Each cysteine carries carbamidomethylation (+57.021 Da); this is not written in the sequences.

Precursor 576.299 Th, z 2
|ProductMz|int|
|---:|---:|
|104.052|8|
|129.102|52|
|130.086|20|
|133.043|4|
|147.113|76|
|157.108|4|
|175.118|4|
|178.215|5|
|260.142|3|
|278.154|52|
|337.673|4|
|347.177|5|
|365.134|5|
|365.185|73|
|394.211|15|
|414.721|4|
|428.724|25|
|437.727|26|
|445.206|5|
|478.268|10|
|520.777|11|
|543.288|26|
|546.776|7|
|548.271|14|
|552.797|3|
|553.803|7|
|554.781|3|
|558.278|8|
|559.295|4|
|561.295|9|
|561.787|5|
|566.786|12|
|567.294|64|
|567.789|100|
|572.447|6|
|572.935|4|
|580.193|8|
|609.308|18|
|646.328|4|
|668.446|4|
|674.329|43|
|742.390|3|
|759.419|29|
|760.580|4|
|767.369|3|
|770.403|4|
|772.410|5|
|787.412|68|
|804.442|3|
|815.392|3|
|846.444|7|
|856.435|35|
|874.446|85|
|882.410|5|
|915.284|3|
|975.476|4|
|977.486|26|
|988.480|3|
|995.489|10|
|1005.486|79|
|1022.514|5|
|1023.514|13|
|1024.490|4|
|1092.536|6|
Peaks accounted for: 147.113 (y1) | 278.154 (y2) | 365.185 (y3) | 478.268 (y4) | 609.308 (y5) | 882.410 (y8) | 995.489 (y9) | 543.288 (b5) | 674.329 (b6) | 787.412 (b7) | 394.211 (b7++) | 874.446 (b8) | 437.727 (b8++) | 1005.486 (b9) | 129.102 (y1-H2O) | 130.086 (y1-NH3) | 260.142 (y2-H2O) | 347.177 (y3-H2O) | 977.486 (y9-H2O) | 856.435 (b8-H2O) | 428.724 (b8-H2O++) | 759.419 (a7) | 567.294 (prec-H2O++) | 567.789 (prec-NH3++) | 104.052 (imm. M)
Likeliest peptide: RLSGEMISMK
Conf.: very strong
Modified residues: none | Formula: C47H86N14O15S2 | Calculated mass: 1150.5839 Da | Measured neutral mass: 1150.583 Da

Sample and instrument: Sample details: run type: standard. Fragmentation type: HCD. Source: synthetic peptides.